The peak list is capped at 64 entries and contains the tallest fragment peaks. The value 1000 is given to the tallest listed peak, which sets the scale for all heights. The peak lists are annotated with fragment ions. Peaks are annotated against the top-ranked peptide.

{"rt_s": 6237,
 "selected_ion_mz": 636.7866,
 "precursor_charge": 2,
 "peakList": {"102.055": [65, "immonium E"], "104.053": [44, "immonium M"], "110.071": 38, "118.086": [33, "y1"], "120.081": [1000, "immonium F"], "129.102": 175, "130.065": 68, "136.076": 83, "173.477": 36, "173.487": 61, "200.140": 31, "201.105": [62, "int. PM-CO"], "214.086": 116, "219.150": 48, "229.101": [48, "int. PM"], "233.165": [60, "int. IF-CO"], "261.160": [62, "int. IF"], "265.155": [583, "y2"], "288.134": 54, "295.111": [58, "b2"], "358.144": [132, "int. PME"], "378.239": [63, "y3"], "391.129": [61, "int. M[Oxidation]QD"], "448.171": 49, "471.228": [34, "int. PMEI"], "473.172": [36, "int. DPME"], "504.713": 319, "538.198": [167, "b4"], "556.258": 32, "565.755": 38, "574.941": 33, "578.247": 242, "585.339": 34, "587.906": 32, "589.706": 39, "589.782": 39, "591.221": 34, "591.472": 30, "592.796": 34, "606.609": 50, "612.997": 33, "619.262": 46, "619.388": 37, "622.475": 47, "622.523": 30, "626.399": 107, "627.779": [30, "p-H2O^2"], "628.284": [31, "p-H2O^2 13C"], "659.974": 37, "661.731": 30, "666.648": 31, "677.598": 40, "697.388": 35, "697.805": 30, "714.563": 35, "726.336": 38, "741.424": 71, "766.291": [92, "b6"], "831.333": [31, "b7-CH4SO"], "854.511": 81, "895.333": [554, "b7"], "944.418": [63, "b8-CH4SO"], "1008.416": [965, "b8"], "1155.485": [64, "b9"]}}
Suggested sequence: FM[Oxidation]QDPMEIFV
Conf.: 99%
Chemical formula: C58H85N11O17S2; Calculated mass: 1271.5566 Da; Share of listed intensity explained: 64%; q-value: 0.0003; Source protein: Spliceosome RNA helicase DDX39B (DDX39B, Q13838); Position in protein: 242-251; Measured neutral mass: 1271.559 Da; Residues whose order the peaks leave open: F1-M2, Q3-D4, P5-M6

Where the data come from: Organism of origin: Homo sapiens. Sample details: run type: fraction series; strain: SK-N-MC expressing HLA-A*02:01; material: cells; health: Ewing sarcoma; treatment: interferon gamma; dose: 100 IU/mL; time: 24 h; extract: HLA class I peptides (bb7.2 immunoprecipitation); fraction: 4. The workflow contained no protease digestion step. These are HCD spectra acquired on Orbitrap Fusion.